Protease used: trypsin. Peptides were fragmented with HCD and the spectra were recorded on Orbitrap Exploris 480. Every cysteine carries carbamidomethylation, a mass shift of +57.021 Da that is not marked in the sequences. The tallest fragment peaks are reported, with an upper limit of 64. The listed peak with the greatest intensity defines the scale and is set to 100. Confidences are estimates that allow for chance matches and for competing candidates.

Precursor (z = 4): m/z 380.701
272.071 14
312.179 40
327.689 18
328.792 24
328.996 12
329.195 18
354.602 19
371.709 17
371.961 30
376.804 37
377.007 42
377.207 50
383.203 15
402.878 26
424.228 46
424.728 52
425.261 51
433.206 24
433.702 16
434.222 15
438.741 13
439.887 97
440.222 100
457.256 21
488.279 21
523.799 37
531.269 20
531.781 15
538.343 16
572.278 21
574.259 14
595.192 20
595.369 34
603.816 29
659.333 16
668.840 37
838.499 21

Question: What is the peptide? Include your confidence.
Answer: AIECAHDKGIIHR - 99%

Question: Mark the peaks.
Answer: {"y2+": 312.179, "y3+": 425.261, "y4+": 538.343, "y5+": 595.369, "y7+": 838.499, "y8++": 488.279, "y9++": 523.799, "y10++": 603.816, "y10+++": 402.878, "y11-H2O++": 659.333}

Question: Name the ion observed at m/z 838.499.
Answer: For m/z 838.499, the assignment is y7+: the last 7 residues (DKGIIHR), charge 1+.